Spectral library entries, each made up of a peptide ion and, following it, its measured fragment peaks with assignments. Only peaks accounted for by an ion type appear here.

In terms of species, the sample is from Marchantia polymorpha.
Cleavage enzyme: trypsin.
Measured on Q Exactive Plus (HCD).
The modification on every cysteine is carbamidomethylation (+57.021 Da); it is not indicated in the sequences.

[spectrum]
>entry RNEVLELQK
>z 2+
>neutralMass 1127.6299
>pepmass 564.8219
m/z  Intensity  ion
101.071  2555  Q immonium
102.055  1436  E immonium
129.102  7549  y1-H2O
130.086  3309  y1-NH3
147.112  5302  y1
215.140  401  internal LE-CO
242.149  956  internal LQ
243.134  597  internal LE
257.160  1980  y2-H2O
258.144  2965  y2-NH3
275.171  1210  y2
371.198  620  b6^2
388.255  1346  y3
400.194  819  b3
499.262  1522  b4
517.293  569  y4
556.310  4149  precursor-NH3^2
612.346  2813  b5
613.357  541  y5-NH3
741.386  10000  b6
826.476  1188  a7
837.444  362  b7-NH3
854.473  6564  b7
954.533  1202  y8-H2O
955.511  411  y8-NH3
982.533  4233  b8
ID confidence: firm

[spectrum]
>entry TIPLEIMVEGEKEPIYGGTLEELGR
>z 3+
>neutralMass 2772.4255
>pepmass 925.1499
m/z  Intensity  ion
136.075  834  Y immonium
175.118  487  y1
183.149  4189  internal IP-CO
187.144  10000  a2
211.144  3186  internal IP
215.138  2219  b2
232.140  638  y2
340.186  4172  internal PLE
345.223  573  y3
425.274  511  b4
444.208  401  internal EGEK
453.271  2289  internal IPLE
474.264  809  y4
584.310  1454  internal PLEIM
603.309  1242  y5
649.389  389  b6-H2O
652.843  1501  y12^2
683.379  1136  internal PLEIMV
716.390  648  y6
781.407  443  y14^2
817.425  789  y7
853.773  1227  y23^3
874.453  2517  y8
930.453  426  y17-NH3^2
931.481  4207  y9
938.964  1276  y17^2
988.506  1515  y18^2
1045.495  517  y19-NH3^2
1054.021  2683  y19^2
1094.545  5293  y10
1110.561  1741  y20^2
1175.087  2981  y21^2
1207.612  550  y11
1271.139  395  y23-H2O^2
1271.624  588  y23-NH3^2
1280.160  6396  y23^2
1304.682  4631  y12
1433.728  1043  y13
1747.860  500  y16
ID confidence: firm

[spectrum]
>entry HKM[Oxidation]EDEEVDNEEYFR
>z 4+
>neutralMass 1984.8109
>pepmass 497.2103
m/z  Intensity  ion
102.055  8003  E immonium
110.071  1265  H immonium
120.081  2303  F immonium
136.076  4846  Y immonium
158.092  777  y1-NH3
175.119  4880  y1
215.102  422  internal VD
230.077  977  internal DN
241.081  728  internal EE-H2O
243.129  730  y3^2
245.076  513  internal ED
259.092  519  internal EE
266.160  425  b2
283.144  934  internal YF-CO
305.160  1433  y2-NH3
311.137  443  internal YF
322.187  6714  y2
329.136  1099  b5^2
384.653  740  b6-H2O^2
393.658  642  b6^2
449.174  1161  b7-H2O^2
458.179  4382  b7^2
468.225  504  y3-NH3
485.251  10000  y3
507.712  2561  b8^2
556.222  504  b9-H2O^2
565.226  3274  b9^2
596.284  1487  y4-H2O
613.239  406  b10-H2O^2
613.734  727  b10-NH3^2
614.294  5366  y4
622.250  1052  b10^2
657.267  731  b5
677.759  428  b11-H2O^2
686.765  546  b11^2
725.320  492  y5-H2O
743.339  859  y5
768.292  493  b6-H2O
786.302  657  b6
851.353  596  b7-CH4SO
897.336  464  b7-H2O
915.347  1680  b7
1014.413  422  b8
ID confidence: firm

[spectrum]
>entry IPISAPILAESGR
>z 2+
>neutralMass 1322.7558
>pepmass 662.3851
m/z  Intensity  ion
102.055  227  E immonium
173.127  144  internal IS-CO
175.119  728  y1
183.112  166  internal IS-H2O
183.149  5225  a2
201.123  359  internal IS
211.144  5635  b2
254.149  322  internal ISA-H2O
272.159  178  internal ISA
280.165  553  internal PIS-H2O
298.176  1278  internal PIS
306.217  159  b3-H2O
319.172  546  y3
324.228  836  b3
369.213  1669  internal PISA
393.249  481  b4-H2O
411.260  636  b4
421.740  636  y8^2
448.211  269  y4
454.301  521  a5
457.261  218  y9^2
464.287  1241  b5-H2O
482.296  642  b5
519.252  597  y5
596.839  433  y12-H2O^2
605.843  3757  y12^2
632.335  659  y6
745.425  255  y7
825.443  155  y8-NH3
842.472  10000  y8
913.510  1942  y9
982.532  205  y10-H2O
1000.541  7607  y10
1113.625  2896  y11
1210.675  798  y12
ID confidence: firm